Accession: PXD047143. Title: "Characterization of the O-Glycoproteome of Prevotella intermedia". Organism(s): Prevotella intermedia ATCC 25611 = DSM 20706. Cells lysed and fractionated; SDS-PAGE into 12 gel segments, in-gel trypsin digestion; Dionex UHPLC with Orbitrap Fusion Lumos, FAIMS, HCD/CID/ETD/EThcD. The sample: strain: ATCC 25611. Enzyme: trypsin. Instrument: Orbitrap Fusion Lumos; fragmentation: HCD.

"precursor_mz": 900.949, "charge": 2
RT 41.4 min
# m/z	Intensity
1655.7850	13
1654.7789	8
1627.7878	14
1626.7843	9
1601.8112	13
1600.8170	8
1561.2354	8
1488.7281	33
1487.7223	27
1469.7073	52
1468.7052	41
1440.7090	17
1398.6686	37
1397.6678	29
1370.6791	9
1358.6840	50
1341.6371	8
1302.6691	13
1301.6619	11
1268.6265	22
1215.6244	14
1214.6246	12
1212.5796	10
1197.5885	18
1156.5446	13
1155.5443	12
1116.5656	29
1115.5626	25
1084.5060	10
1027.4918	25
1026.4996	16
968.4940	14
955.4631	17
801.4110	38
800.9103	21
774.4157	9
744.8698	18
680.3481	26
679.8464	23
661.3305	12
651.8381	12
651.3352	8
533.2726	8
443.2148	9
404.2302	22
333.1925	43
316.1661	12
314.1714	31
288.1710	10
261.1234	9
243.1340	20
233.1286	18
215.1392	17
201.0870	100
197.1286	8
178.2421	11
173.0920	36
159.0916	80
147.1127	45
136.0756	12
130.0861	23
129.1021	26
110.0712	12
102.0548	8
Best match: AELEGSVFH[+57.0215]LGAEAWK - 90%
Modifications: carbamidomethylation on H9
Cleavages seen: 14 of 15
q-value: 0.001
Protein match: Triosephosphate isomerase (tpiA, A0A2M8TS90)
Residues: 599-614
Protein's organism: Prevotella intermedia
Measured neutral mass: 1799.883 Da
Peak labels: 102.0548 imm(E), 110.0712 imm(H), 129.1021 y1-18, 130.0861 y1-17, 147.1127 y1, 159.0916 imm(W), 173.0920 a2, 201.0870 b2, 215.1392 int EL-28, 243.1340 int EL, 314.1714 b3, 316.1661 y2-17, 333.1925 y2, 404.2302 y3, 443.2148 b4, 533.2726 y4, 651.3352 y11^2, 651.8381 y11^2 isotope, 661.3305 y6, 679.8464 y12^2, 680.3481 y12^2 isotope, 774.4157 y7, 800.9103 y14^2, 801.4110 y14^2 isotope, 968.4940 y8, 1027.4918 b9, 1115.5626 y9, 1116.5656 y9 isotope, 1197.5885 b11, 1214.6246 y10, 1215.6244 y10 isotope, 1268.6265 b12, 1301.6619 y11, 1302.6691 y11 isotope, 1358.6840 y12, 1397.6678 b13, 1398.6686 b13 isotope, 1440.7090 a14, 1468.7052 b14, 1469.7073 y13-18, 1487.7223 y13, 1488.7281 y13 isotope, 1600.8170 y14, 1601.8112 y14 isotope, 1626.7843 a15, 1627.7878 a15 isotope, 1654.7789 b15, 1655.7850 b15 isotope